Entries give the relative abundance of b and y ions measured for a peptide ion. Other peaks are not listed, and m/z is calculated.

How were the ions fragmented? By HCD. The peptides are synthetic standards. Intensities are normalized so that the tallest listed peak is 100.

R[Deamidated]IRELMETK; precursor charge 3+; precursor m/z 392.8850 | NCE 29
147.113 39 y1
248.160 100 y2
254.625 6 y4^2+
377.203 29 y3
453.739 71 y7^2+
508.244 67 y4
510.281 56 y8^2+
556.320 4 b4
621.328 8 y5
669.404 5 b5
750.370 3 y6
800.445 2 b6
929.487 2 b7

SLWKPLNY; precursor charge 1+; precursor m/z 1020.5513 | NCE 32
182.081 4 y1
201.123 26 b2
296.124 54 y2
387.203 43 b3
409.208 8 y3
506.261 100 y4
515.298 5 b4
612.350 23 b5
634.356 47 y5
725.434 9 b6
820.435 8 y6
839.477 5 b7

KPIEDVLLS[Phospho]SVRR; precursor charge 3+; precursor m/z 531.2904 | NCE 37
175.119 100 y1
226.155 14 b2
259.164 6 y4^2+
339.239 11 b3

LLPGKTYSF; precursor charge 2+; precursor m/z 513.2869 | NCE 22
166.086 1 y1
227.175 17 b2
400.203 100 y7^2+
456.745 1 y8^2+
702.346 1 y6
799.398 50 y7

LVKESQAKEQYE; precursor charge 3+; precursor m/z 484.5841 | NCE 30
148.060 100 y1
213.160 26 b2
311.124 39 y2
343.198 5 b6^2+
470.297 11 b4
507.285 13 b9^2+
571.314 42 b10^2+
620.296 36 y10^2+
652.846 15 b11^2+
669.830 18 y11^2+
685.388 15 b6
696.320 13 y5
756.425 16 b7
767.357 13 y6

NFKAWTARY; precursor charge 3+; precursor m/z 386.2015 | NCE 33
182.081 5 y1
255.637 3 y4^2+
262.119 3 b2
338.182 17 y2
384.195 3 y6^2+
409.219 100 y3
448.243 9 y7^2+
461.251 3 b4
510.267 96 y4
696.346 30 y5
767.383 43 y6
895.478 1 y7